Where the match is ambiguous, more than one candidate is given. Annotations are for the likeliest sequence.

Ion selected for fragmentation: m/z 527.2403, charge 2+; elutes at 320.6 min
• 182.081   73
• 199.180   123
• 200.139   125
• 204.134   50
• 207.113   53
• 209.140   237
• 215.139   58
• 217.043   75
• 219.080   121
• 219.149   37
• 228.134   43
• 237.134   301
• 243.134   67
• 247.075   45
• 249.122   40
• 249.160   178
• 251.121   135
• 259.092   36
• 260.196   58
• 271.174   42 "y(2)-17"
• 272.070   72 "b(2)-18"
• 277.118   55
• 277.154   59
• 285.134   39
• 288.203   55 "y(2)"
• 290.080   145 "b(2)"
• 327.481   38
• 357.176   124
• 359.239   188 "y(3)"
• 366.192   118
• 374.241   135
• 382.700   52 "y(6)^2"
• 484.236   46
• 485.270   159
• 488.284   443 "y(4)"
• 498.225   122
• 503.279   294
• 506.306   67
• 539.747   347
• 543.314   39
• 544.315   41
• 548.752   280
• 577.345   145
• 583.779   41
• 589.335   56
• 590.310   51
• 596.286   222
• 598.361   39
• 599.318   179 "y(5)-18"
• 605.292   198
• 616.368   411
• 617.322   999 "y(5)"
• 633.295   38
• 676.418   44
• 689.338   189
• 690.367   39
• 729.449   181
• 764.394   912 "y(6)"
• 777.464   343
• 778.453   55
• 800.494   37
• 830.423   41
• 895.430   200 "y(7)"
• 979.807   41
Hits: {"(carb)-DMFEEALR": "almost certain"}
Calculated mass: 1052.4597 Da
Matched intensity: 35%
From protein: DNA replication licensing factor MCM4 (MCM4, P33991)
Organism: Homo sapiens
Measured neutral mass: 1052.466 Da

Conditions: Biological source: Homo sapiens. Experimental condition: material: cell lysate tryptic digest; method: 1D RP UHPLC-MS/MS, 600 min gradient. Cleaved with trypsin. Precursor fragmentation: HCD.